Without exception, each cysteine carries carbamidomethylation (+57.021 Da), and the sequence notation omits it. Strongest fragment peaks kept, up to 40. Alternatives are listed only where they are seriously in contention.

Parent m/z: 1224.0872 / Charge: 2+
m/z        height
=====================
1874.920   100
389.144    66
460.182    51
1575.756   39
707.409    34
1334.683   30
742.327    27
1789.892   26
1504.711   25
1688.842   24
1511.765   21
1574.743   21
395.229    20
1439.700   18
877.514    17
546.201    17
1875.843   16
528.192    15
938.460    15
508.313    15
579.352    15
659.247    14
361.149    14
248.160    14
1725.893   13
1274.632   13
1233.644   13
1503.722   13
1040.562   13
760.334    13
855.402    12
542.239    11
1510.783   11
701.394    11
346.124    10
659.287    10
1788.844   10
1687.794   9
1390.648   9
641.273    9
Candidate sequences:
  SEEEALTLANDSM[Oxidation]YGLGAALFTK [0.99]
Modifications: oxidation on M13
Monoisotopic mass: 2446.1574 Da
Explained intensity: 39%
Bonds covered: 14 of 22
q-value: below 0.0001
Protein: aldehyde dehydrogenase (NAD(+)) (SMACR_06449, A0A8S8ZH80)
Protein's organism: Sordaria macrospora
Observed mass: 2446.160 Da
Residues the ladder does not order: S1-E3, E4-A5, N10-D11, S12-M13, G15-L16, G17-A18, T22-K23
Peaks accounted for: y2 (248.160), b3 (346.124), y3 (395.229), y4 (508.313), b5-H2O (528.192), b5 (546.201), y5 (579.352), b6-H2O (641.273), b6 (659.287), y7 (707.409), b7-H2O (742.327), b7 (760.334), b8-H2O (855.402), y9 (877.514), y10 (1040.562), y12 (1274.632), y14 (1503.722), y15 (1574.743), y15 isotope (1575.756)

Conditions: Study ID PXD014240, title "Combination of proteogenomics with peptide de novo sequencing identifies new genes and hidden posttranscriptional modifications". Organism: Sordaria macrospora. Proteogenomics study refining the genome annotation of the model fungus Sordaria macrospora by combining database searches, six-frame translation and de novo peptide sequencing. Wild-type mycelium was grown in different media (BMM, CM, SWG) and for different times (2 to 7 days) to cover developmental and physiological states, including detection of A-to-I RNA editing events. Experimental condition: strain: R19027 (wild type); genotype: wild type; genome: PRJNA391581; material: mycelium; time: 7 days; medium: BMM liquid medium; method: trypsin digestion, pH 8. Protein cleavage by trypsin.